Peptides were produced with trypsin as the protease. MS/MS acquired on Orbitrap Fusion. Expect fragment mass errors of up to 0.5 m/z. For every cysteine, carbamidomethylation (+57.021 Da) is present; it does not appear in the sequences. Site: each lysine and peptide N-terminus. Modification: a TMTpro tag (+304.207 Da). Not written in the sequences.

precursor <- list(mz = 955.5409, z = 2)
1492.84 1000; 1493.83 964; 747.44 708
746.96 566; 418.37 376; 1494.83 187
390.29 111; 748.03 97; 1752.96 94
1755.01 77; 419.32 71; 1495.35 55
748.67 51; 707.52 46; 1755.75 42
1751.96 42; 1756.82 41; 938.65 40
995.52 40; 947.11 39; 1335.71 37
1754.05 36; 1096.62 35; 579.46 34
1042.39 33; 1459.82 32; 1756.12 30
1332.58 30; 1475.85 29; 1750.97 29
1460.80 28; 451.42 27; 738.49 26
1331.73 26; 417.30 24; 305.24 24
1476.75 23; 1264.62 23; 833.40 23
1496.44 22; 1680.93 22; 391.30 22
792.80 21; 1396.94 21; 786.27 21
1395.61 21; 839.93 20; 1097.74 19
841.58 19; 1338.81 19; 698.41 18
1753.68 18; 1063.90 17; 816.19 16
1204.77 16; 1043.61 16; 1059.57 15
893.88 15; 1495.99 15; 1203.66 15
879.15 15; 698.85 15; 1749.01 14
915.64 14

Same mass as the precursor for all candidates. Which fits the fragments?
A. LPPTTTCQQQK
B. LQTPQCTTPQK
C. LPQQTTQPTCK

A
Match counts for b and y ions: 14 for A, 7 for B and 7 for C.

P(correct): 99%
Ions assigned: 451.42 is y(1), 579.46 is y(2), 707.52 is y(3), 995.52 is y(5), 1096.62 is y(6), 1492.84 is y(10), 746.96 is y(10)^2, 418.37 is b(1), 915.64 is b(6), 1203.66 is b(8), 1331.73 is b(9), 1459.82 is b(10), 1475.85 is y(10)-NH3, 390.29 is a(1), 419.32 is b(1)+i, 1097.74 is y(6)+i, 1460.80 is b(10)+i, 1476.75 is y(10)-NH3+i, 1493.83 is y(10)+i